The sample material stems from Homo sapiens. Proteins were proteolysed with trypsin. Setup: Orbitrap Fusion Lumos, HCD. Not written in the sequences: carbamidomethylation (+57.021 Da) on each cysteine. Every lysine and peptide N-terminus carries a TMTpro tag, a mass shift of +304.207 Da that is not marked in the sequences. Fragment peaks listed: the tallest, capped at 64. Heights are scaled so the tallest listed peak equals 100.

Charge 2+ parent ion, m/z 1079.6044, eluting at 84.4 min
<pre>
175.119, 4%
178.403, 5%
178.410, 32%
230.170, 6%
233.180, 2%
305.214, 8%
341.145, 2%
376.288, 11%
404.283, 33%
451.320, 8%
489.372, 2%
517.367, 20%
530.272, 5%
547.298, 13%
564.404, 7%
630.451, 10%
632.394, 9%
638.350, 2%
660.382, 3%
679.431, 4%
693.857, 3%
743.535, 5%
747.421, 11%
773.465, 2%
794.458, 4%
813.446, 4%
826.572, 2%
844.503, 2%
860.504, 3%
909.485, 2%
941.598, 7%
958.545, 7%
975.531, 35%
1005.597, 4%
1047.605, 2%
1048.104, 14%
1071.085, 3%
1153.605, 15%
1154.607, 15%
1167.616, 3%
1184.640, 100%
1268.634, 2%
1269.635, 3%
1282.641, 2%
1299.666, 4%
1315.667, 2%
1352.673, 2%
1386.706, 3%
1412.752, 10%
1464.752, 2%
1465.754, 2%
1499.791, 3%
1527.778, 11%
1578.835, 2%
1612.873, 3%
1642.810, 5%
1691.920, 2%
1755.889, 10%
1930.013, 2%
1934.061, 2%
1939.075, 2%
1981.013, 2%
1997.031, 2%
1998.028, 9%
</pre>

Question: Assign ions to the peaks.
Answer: intact tag = 305.214 | a1+ = 376.288 | b1+ = 404.283 | y1+ = 451.320 | a2+ = 489.372 | b2+ = 517.367 | y2+ = 564.404 | b3+ = 630.451 | y3+ = 679.431 | b4+ = 743.535 | y4+ = 794.458 | b5-CH4SO+ = 826.572 | y5+ = 909.485 | b6-CH4SO+ = 941.598 | b6+ = 1005.597 | precursor-CH4SO++ = 1047.605 | precursor-NH3++ = 1071.085 | y7+ = 1153.605 | y7+ M+1 = 1154.607 | y8+ = 1268.634 | y8+ M+1 = 1269.635 | y10-CH4SO+ = 1464.752 | y10-CH4SO+ M+1 = 1465.754

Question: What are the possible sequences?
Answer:
1. VIILM[Oxidation]DPFDDDLK: 0.99